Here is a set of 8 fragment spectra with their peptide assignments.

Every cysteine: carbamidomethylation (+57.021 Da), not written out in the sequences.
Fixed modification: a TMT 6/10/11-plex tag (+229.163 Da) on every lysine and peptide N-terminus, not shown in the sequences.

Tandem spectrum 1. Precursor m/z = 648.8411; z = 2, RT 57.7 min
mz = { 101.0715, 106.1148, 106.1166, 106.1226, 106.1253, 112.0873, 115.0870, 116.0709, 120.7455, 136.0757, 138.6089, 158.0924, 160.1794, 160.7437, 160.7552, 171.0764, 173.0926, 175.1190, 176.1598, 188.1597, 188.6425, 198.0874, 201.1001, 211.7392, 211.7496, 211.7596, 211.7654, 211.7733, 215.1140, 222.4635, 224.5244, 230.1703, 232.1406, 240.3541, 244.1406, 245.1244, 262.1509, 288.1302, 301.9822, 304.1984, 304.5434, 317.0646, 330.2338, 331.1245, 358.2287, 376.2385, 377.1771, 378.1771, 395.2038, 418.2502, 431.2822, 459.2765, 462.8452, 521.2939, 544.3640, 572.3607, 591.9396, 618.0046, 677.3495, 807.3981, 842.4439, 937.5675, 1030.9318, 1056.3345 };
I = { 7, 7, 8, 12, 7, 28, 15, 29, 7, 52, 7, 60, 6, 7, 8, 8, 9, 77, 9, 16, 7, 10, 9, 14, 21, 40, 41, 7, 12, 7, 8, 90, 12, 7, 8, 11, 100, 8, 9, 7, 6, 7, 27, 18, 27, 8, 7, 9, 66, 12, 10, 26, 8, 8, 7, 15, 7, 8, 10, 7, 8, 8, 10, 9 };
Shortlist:
1. QTLTNDYGR [98%]
Modified residues: only the fixed ones; Formula: C52[13C]4H90N15[15N]O19; Explained intensity: 48%; Cleavages seen: 6 of 8; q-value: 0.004; Protein: Lamin-B receptor (LBR, Q8MLV1); Organism: Drosophila melanogaster
Interpreted peaks:
101.07 imm Q
112.09 imm R-NH3
136.08 imm Y
158.09 y1-NH3
175.12 y1
215.11 y2-NH3
230.17 tag ion
232.14 y2
330.23 a1
331.12 internal TND
358.23 b1
378.18 y3-NH3
395.20 y3
431.28 a2
459.28 b2
544.36 a3
572.36 b3

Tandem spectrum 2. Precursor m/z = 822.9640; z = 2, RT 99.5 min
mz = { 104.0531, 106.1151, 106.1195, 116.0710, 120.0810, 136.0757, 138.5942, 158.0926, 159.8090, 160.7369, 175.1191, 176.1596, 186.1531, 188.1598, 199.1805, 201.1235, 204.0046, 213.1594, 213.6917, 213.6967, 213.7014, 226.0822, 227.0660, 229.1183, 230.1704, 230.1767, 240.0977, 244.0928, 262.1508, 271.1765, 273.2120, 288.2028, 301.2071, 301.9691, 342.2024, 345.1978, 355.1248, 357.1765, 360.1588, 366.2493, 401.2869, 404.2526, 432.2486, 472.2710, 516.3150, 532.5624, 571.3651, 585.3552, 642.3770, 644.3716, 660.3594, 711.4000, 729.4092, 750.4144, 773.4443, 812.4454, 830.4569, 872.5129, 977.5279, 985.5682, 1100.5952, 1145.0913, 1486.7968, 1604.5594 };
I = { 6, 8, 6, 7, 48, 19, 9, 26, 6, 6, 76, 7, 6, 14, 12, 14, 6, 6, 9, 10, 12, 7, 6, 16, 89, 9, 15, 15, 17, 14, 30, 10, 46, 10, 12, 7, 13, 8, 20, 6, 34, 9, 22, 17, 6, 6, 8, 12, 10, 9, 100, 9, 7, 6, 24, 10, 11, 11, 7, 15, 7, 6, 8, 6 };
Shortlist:
1. AMLDIVEQDLLR [99%]
Modified residues: only the fixed ones; Formula: C69[13C]4H126N17[15N]O22S; Explained intensity: 61%; Cleavages seen: 11 of 11; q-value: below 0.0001
Interpreted peaks:
104.05 imm M
158.09 y1-NH3
175.12 y1
201.12 internal LD-CO
213.16 internal IV
229.12 internal LD
230.17 tag ion
244.09 internal QD
271.18 y2-NH3
273.21 a1
288.20 y2
301.21 b1
342.20 internal LDI
357.18 internal VEQ
360.16 internal MLD
401.29 y3
404.25 a2
432.25 b2
516.32 y4
644.37 y5
660.36 b4
773.44 b5
872.51 b6
985.57 y8
1100.60 y9

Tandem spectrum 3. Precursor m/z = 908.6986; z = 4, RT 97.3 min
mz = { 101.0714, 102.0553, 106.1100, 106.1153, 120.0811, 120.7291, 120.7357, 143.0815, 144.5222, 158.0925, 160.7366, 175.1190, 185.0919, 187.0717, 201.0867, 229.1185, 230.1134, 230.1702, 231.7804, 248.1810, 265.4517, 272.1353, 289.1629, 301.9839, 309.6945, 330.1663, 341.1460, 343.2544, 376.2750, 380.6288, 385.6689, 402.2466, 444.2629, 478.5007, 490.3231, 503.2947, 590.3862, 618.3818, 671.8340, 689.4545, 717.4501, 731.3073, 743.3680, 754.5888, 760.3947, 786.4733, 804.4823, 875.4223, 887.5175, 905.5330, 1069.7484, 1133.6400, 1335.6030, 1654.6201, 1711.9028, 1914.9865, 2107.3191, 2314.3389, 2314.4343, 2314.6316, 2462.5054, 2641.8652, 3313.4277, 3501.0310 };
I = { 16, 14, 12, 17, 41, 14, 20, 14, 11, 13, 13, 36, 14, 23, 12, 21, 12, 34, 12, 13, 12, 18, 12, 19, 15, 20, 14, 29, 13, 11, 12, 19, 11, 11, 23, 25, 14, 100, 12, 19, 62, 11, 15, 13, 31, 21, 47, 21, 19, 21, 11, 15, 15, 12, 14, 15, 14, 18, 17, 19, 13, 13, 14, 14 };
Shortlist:
1. LFQVSTLDAAMTGSLAGAEGFTTEEDQETLNR [90%]
Modified residues: only the fixed ones; Formula: C152[13C]4H248N39[15N]O57S; Explained intensity: 62%; Cleavages seen: 14 of 31; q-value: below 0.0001; Protein: DNA replication licensing factor Mcm5 (Mcm5, Q9VGW6); Organism: Drosophila melanogaster
Interpreted peaks:
101.07 imm Q
102.06 imm E
120.08 imm F
143.08 internal AA
158.09 y1-NH3
175.12 y1
187.07 internal DA
201.09 internal AE
229.12 internal LD
230.17 tag ion
272.14 y2-NH3
289.16 y2
330.17 internal TLD
343.25 b1
402.25 y3
490.32 b2
503.29 y4
590.39 a3
618.38 b3
689.45 a4
717.45 b4
743.37 y6-NH3
760.39 y6
786.47 b5-H2O
804.48 b5
875.42 y7
887.52 b6-H2O
905.53 b6
1133.64 b8
1335.60 y11

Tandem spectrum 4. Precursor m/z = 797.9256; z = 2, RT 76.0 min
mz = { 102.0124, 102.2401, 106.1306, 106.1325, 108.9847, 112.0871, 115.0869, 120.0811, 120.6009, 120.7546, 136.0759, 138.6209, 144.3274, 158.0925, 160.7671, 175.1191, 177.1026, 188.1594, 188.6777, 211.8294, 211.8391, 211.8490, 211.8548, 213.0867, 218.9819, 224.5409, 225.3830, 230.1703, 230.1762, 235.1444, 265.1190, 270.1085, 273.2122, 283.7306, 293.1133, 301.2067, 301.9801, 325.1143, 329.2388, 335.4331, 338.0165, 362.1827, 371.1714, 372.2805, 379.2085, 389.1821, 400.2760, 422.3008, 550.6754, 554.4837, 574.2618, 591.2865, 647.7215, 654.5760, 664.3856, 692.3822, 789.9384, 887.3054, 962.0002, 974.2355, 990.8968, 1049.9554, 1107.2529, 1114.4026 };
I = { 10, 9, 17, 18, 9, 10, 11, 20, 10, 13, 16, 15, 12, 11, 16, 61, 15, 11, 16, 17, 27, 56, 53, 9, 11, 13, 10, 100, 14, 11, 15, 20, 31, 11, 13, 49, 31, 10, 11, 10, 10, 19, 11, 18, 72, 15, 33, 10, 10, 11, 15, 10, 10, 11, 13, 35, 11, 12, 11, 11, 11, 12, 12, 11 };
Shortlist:
1. AVYEAQLPDGFR [99%]
Modified residues: only the fixed ones; Formula: C70[13C]4H112N17[15N]O21; Explained intensity: 44%; Cleavages seen: 6 of 11; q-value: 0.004
Interpreted peaks:
112.09 imm R-NH3
120.08 imm F
136.08 imm Y
158.09 y1-NH3
175.12 y1
230.17 tag ion
270.11 internal PDG
273.21 a1
301.21 b1
362.18 y3-NH3
372.28 a2
379.21 y3
400.28 b2
574.26 y5-NH3
591.29 y5
664.39 a4
692.38 b4

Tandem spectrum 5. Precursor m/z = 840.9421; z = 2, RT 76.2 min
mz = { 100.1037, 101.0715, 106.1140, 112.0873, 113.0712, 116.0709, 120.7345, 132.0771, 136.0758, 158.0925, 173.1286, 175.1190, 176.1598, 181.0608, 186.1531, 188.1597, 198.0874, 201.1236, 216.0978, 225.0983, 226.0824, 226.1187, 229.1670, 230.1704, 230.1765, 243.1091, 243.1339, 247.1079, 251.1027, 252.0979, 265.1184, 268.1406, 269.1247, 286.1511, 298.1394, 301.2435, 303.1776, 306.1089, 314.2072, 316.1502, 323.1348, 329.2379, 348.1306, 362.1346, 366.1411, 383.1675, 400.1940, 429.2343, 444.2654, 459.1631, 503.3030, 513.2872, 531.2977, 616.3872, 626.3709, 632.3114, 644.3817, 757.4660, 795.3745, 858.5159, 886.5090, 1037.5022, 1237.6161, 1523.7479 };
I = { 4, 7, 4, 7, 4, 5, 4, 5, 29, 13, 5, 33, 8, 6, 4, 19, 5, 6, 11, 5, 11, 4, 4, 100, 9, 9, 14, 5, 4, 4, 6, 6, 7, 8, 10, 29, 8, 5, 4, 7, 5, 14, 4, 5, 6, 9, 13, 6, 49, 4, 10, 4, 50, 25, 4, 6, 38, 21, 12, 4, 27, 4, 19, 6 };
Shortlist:
1. VDSILEYSQNQR [99%]
Modified residues: only the fixed ones; Formula: C69[13C]4H118N19[15N]O25; Explained intensity: 79%; Cleavages seen: 9 of 11; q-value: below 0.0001; Protein: Exportin-1 (emb, Q9TVM2); Organism: Drosophila melanogaster
Interpreted peaks:
101.07 imm Q
112.09 imm R-NH3
136.08 imm Y
158.09 y1-NH3
173.13 internal SI-CO
175.12 y1
198.09 internal SQ-H2O
201.12 internal SI
216.10 internal SQ
230.17 tag ion
243.11 internal QN
243.13 internal LE
251.10 internal YS
286.15 y2-NH3
298.14 internal DSI-H2O
301.24 a1
303.18 y2
314.21 internal SIL
316.15 internal DSI
329.24 b1
400.19 y3-NH3
429.23 internal DSIL
444.27 b2
503.30 a3
513.29 b3-H2O
531.30 b3
616.39 a4
626.37 b4-H2O
632.31 y5
644.38 b4
757.47 b5
795.37 y6
858.52 a6
886.51 b6
1037.50 y8
1237.62 y10

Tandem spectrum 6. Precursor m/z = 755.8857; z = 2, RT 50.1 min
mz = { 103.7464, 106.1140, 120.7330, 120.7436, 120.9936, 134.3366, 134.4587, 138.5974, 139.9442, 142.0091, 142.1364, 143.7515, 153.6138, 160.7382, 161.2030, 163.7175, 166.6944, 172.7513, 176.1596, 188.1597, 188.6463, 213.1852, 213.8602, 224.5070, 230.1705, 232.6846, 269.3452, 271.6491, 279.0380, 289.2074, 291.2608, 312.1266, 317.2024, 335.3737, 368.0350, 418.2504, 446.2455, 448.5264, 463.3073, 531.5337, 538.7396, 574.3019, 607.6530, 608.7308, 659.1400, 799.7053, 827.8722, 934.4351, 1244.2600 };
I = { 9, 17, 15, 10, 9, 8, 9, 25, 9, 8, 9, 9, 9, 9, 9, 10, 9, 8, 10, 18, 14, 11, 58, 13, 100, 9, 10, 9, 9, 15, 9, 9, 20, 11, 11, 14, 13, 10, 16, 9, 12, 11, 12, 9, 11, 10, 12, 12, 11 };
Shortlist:
1. SEQETEDSK [90%]
Modified residues: only the fixed ones; Formula: C56[13C]8H105N13[15N]2O26; Explained intensity: 27%; Cleavages seen: 4 of 8; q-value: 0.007; Protein: Surfeit locus protein 6 homolog (Surf6, Q9VDS6); Organism: Drosophila melanogaster
Interpreted peaks:
230.17 tag ion
289.21 a1
317.20 b1
418.25 a2
446.25 b2
463.31 y2
574.30 b3

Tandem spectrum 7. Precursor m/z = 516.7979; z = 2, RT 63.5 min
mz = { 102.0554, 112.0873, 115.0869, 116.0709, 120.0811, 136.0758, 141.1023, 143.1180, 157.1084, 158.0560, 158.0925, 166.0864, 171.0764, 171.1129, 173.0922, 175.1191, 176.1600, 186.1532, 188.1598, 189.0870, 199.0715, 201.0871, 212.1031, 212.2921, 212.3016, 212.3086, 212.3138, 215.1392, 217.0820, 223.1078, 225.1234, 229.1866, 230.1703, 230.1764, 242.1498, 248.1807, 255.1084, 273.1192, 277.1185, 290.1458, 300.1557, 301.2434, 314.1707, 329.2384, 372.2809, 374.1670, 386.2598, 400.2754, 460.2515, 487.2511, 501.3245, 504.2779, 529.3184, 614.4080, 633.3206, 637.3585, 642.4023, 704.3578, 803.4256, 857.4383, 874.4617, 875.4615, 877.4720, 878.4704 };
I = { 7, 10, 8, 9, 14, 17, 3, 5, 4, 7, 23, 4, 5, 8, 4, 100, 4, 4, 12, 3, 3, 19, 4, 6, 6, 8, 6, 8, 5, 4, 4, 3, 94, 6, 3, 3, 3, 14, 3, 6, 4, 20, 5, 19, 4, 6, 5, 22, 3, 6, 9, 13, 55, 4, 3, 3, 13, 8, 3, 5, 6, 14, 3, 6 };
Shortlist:
1. VAELTDR [99%]
Modified residues: only the fixed ones; Formula: C41[13C]4H78N11[15N]O15; Explained intensity: 70%; Cleavages seen: 6 of 6; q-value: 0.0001; Protein: Nucleoprotein TPR (Mgtor, A1Z8P9); Organism: Drosophila melanogaster
Interpreted peaks:
102.06 imm E
112.09 imm R-NH3
157.11 y1-H2O
158.09 y1-NH3
173.09 internal AE-CO
175.12 y1
189.09 internal TD-CO
199.07 internal TD-H2O
201.09 internal AE
215.14 internal LT
217.08 internal TD
230.17 tag ion
273.12 y2-NH3
290.15 y2
301.24 a1
314.17 internal AEL
329.24 b1
372.28 a2
374.17 y3-NH3
400.28 b2
487.25 y4-NH3
501.32 a3
504.28 y4
529.32 b3
614.41 a4
633.32 y5
642.40 b4
704.36 y6

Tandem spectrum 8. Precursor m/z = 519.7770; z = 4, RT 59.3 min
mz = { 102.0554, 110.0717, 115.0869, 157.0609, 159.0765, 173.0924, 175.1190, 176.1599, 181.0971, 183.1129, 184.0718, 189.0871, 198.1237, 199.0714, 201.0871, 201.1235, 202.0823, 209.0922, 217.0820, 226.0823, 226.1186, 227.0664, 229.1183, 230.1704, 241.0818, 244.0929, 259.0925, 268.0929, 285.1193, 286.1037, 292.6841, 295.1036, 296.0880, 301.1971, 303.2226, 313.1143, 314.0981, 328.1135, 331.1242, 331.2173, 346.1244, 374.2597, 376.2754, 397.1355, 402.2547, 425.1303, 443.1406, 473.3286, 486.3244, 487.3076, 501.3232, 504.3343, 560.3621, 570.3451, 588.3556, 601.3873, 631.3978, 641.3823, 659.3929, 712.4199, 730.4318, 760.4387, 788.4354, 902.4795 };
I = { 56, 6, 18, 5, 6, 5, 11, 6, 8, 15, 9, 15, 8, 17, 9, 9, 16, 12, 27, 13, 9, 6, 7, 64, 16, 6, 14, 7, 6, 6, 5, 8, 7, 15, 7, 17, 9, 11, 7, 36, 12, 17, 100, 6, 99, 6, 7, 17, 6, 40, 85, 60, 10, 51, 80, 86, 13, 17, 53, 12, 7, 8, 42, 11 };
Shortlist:
1. TAVSAENSEEVEPQK [99%]
Modified residues: only the fixed ones; Formula: C82[13C]8H148N20[15N]2O33; Explained intensity: 89%; Cleavages seen: 11 of 14; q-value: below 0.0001; Protein: Recombination repair protein 1 (Rrp1, P27864); Organism: Drosophila melanogaster
Interpreted peaks:
102.06 imm E
159.08 internal SA
173.09 internal AE-CO
184.07 internal NS-H2O
189.09 internal SE-CO
198.12 internal PQ-CO
199.07 internal SE-H2O
201.09 internal AE
201.12 internal EV-CO
202.08 internal NS
217.08 internal SE
226.08 internal EN-H2O
226.12 internal PQ
229.12 internal EV
230.17 tag ion
241.08 internal EE-H2O
244.09 internal EN
259.09 internal EE
292.68 y3-NH3++
301.20 y3++
303.22 a1
313.11 internal ENS-H2O
328.11 internal SEE-H2O
331.12 internal ENS
331.22 b1
346.12 internal SEE
374.26 a2
376.28 y1
402.25 b2
473.33 a3
486.32 y2-H2O
487.31 y2-NH3
501.32 b3
504.33 y2
560.36 a4
570.35 b4-H2O
588.36 b4
601.39 y3
631.40 a5
641.38 b5-H2O
659.39 b5
712.42 y4-H2O
730.43 y4
760.44 a6
788.44 b6
902.48 b7

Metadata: This one is from Drosophila melanogaster. Conditions of this sample: material: whole embryos; time: 3-5 h after egg laying (post-MZT); extract: iPOND streptavidin pull-down of EdU-labelled nascent chromatin; multiplexed conditions: EdU pulse and thymidine chase replicates. The protein sample was treated with trypsin for digestion. How were the ions fragmented? By HCD.